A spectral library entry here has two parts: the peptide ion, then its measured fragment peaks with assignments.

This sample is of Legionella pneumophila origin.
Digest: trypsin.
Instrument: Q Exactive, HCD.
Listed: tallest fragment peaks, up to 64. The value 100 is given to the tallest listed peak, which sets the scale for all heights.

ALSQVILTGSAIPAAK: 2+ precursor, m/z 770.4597
101.071 4 imm. Q
120.081 5
129.102 4 y1-H2O
136.076 3
143.118 3
147.113 5 y1
157.134 12 a2
166.086 4
169.097 4 internal PA
171.113 5
185.128 16 b2
185.165 9 internal VI-CO
198.087 3 internal SQ-H2O
200.139 4 y2-H2O
201.123 5 y2-NH3
213.160 5 internal VI
216.098 18 internal SQ
218.150 8 y2
228.134 3 internal QV
229.118 4
229.155 5
235.108 5
240.134 6 internal PAA
263.102 3
263.139 7
271.176 3 y3-H2O
272.160 3 b3
284.197 3
289.187 5 y3
302.357 3
302.368 7
315.166 13 internal SQV
329.182 4 internal LSQ
368.193 3
368.229 3 y4-H2O
382.208 10 b4-H2O
386.203 6
386.239 100 y4
400.219 10 b4
409.171 5
428.250 7 internal LSQV
430.229 4
454.266 4
464.250 3
471.292 7 a5
481.277 7 b5-H2O
482.261 6 b5-NH3
499.287 19 b5
499.322 6 y5
525.303 4
543.255 3
543.313 7
567.349 4
570.361 4 y6
594.361 5 b6-H2O
612.371 9 b6
657.393 5 y7
714.415 25 y8
815.462 29 y9
829.478 3
928.546 35 y10
1041.631 32 y11
1140.699 9 y12
1328.705 5
Confidence: secure, 99%

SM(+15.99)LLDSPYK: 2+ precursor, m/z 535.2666
102.056 3
108.045 3
110.072 8
120.081 15
129.103 17 y1-H2O
130.087 10 y1-NH3
136.040 29
136.076 12 imm. Y
137.047 6
141.102 2
143.082 22
147.113 18 y1
153.066 7
154.050 73
159.077 2
165.055 4
166.087 5
169.098 3
169.134 3
171.077 34 b2-CH4SO
175.119 2
182.082 4
185.092 2 internal SP
197.129 5
199.181 4 internal LL-CO
200.038 22
207.113 2
212.927 13
212.937 2
215.139 2
217.064 3 b2-H2O
218.049 16
227.176 2 internal LL
233.128 2 internal PY-CO
233.132 3
235.075 84 b2
256.166 2
261.124 4 internal PY
268.166 3
284.161 7 b3-CH4SO
302.360 8
310.177 8 y2
317.170 4
348.159 26 b3
388.243 6
389.219 2 y3-H2O
407.229 36 y3
416.237 2
429.235 3 internal LLDS
436.229 7
476.251 4 y4-H2O
494.262 43 y4
503.267 12 precursor-CH4SO++
512.273 3 b5-CH4SO
526.288 2
576.270 3 b5
581.294 2
591.279 3 y5-H2O
609.289 30 y5
686.372 2
704.362 3 y6-H2O
722.374 54 y6
817.448 4 y7-H2O
835.458 100 y7
Confidence: secure, 99%

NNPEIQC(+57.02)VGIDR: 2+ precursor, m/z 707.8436
120.081 8
129.103 4
136.076 5
138.055 9
142.062 7
167.045 6
170.056 5
173.092 4
175.119 29 y1
184.072 41
195.041 15
199.108 24 internal PE-CO
201.087 3
201.099 11 a2
212.067 42 b2-NH3
213.583 14
219.134 4
219.150 6
227.103 62 internal PE
229.094 57 b2
242.150 7 internal IQ
247.145 5
277.086 5
279.135 10
290.146 15 y2
292.093 5
302.361 9
309.120 18 b3-NH3
312.193 4
316.151 3
326.147 6 b3
340.187 23 internal PEI
341.146 4 internal NPE
351.131 4
358.161 9
376.172 9
393.141 3
403.230 5 y3
421.136 14
438.163 25 b4-NH3
455.190 9 b4
460.252 43 y4
468.246 10 internal PEIQ
523.252 4
534.221 3
551.248 8 b5-NH3
559.321 21 y5
584.795 6 y10-H2O++
593.799 54 y10++
643.359 6
719.352 53 y6
727.346 4 internal PEIQC(+57.02)V
778.334 7
829.401 9 y7-H2O
830.384 19 y7-NH3
847.411 85 y7
877.405 4
960.495 73 y8
1066.467 4
1071.528 7 y9-H2O
1089.539 31 y9
1167.516 9
1186.591 100 y10
1311.603 4
Confidence: secure, 99%